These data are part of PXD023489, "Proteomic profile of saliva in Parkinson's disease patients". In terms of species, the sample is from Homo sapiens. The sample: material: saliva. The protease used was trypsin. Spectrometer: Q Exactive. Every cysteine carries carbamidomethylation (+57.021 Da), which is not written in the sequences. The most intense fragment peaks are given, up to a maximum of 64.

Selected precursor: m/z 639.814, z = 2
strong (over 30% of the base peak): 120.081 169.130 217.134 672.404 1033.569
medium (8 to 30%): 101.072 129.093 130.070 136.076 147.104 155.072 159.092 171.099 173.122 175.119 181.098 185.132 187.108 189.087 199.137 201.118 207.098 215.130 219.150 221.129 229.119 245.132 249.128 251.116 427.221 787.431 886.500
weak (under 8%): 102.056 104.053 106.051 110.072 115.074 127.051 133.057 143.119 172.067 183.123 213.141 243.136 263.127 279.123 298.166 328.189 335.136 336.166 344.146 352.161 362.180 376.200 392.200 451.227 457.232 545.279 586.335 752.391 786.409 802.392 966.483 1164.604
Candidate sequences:
1. GNPTVEVDLFTS | 60%
Ion assignments:
- 106.051: y1 +S
- 207.098: y2 +T
- 189.087: y2-H2O
- 251.116: b3-H2O
- 352.161: b4-H2O
- 451.227: b5-H2O
- 102.056: imm E
- 120.081: imm F